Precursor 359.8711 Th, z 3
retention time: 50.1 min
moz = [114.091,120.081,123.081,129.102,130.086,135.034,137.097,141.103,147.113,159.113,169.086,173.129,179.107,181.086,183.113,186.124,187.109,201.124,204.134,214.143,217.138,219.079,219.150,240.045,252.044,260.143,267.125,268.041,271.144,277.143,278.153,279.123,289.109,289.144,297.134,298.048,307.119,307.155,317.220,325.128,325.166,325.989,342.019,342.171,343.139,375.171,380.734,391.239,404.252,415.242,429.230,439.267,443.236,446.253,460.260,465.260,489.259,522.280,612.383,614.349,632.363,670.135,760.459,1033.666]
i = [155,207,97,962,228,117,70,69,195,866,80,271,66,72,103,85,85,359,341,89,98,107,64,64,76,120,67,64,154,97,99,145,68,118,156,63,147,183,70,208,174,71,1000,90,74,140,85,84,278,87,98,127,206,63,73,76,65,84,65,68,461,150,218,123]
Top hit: SVMKDISIGK (0.99)
Formula: C46H84N12O15S
Monoisotopic mass: 1076.5900 Da
Share of listed intensity explained: 40%
Matched peaks:
129.102,y1-H2O
159.113,y3^2
632.363,y6
204.134,y2
404.252,y4
130.086,y1-NH3
760.459,y7
147.113,y1
375.171,int(MKD)
429.230,b8-NH3^2
186.124,y2-H2O
187.109,b2
380.734,y7^2
317.220,y3
614.349,y6-H2O
446.253,y8^2

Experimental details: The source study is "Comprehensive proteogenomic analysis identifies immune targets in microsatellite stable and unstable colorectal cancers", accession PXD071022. Biological source: Homo sapiens. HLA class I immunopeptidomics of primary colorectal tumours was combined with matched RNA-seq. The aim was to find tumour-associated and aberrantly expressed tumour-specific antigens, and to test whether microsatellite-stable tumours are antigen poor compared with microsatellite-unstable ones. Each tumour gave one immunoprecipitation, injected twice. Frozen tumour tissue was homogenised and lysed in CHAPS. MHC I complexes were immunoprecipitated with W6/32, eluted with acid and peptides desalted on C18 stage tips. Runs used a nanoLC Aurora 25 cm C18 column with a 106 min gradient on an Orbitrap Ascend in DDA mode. Experimental condition: material: primary tumor tissue (colon); clinical group: gastrointestinal stromal tumor; extract: HLA class I peptides (W6/32 immunoprecipitation). No protease was added before measurement. MS instrument: Orbitrap Ascend.